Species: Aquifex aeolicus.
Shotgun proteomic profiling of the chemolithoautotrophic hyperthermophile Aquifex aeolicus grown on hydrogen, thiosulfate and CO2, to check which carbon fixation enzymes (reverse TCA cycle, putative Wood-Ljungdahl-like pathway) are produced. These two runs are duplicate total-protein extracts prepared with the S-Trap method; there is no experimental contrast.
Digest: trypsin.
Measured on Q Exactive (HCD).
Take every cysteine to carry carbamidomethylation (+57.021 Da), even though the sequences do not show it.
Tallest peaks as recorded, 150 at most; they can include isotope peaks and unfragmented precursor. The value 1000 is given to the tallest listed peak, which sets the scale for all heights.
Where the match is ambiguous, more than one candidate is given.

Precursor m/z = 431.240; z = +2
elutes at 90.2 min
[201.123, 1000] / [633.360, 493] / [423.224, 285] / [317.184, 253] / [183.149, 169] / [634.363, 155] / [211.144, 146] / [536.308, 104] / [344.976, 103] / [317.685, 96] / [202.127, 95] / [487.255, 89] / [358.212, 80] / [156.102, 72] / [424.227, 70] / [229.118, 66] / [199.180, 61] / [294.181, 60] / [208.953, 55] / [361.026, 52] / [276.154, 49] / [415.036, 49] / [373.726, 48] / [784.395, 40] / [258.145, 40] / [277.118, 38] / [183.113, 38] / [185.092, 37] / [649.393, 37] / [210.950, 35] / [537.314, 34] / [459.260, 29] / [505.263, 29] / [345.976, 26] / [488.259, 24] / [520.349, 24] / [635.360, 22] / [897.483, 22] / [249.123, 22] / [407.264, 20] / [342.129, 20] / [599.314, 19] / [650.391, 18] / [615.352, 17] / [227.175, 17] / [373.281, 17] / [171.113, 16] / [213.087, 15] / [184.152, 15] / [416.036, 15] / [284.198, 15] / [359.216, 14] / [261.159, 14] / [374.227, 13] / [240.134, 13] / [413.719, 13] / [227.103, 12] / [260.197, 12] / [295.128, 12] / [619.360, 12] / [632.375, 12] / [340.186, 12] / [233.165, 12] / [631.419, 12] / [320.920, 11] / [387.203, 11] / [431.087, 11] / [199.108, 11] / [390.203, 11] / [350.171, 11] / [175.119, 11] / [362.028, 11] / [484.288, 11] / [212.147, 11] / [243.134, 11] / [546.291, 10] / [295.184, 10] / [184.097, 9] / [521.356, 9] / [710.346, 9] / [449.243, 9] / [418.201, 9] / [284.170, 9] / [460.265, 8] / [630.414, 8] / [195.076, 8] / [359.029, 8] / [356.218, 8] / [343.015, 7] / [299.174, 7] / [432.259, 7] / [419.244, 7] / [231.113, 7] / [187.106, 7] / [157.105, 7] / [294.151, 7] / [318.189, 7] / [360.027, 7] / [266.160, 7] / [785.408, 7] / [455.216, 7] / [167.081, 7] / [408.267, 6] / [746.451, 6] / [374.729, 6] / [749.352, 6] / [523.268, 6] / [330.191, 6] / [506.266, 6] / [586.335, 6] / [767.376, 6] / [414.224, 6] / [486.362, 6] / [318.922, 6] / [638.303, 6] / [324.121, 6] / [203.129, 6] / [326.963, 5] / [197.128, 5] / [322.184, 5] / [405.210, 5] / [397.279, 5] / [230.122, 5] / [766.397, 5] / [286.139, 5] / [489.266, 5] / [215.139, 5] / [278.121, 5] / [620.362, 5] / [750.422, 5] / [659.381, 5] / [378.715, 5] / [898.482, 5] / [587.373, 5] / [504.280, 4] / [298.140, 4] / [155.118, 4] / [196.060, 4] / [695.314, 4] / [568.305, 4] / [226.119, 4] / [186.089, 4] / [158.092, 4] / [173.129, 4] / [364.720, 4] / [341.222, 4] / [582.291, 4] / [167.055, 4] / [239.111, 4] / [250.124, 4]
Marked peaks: 276.154 y2+, 423.224 y3+, 536.308 y4+, 633.360 y5+, 317.184 y5++, 746.451 y6+, 373.726 y6++, 229.118 b2+, 258.145 y2-H2O+, 405.210 y3-H2O+, 615.352 y5-H2O+, 364.720 y6-H2O++, 201.123 a2+, 183.149 internal-IP-CO, 211.144 internal-IP, 233.165 internal-IF-CO, 249.123 internal-FE-CO, 261.159 internal-IF, 277.118 internal-FE, 358.212 internal-PIF, 390.203 internal-IFE, 487.255 internal-PIFE, 184.152 internal-IP-CO 13C, 202.127 a2+ 13C, 203.129 a2+ 13C2, 212.147 internal-IP 13C, 230.122 b2+ 13C, 250.124 internal-FE-CO 13C, 278.121 internal-FE 13C, 317.685 y5++ 13C, 318.189 y5++ 13C2, 359.216 internal-PIF 13C, 374.227 y6++ 13C, 374.729 y6++ 13C2, 424.227 y3+ 13C, 488.259 internal-PIFE 13C, 489.266 internal-PIFE 13C2, 537.314 y4+ 13C, 634.363 y5+ 13C
Peptide call: DIPIFEK
Confidence in the match: confident
Close rivals: none close
Molecular formula: C41H64N8O12
Explained intensity: 69%
Species: Aquifex aeolicus
Stretches of unproven order: E6-K7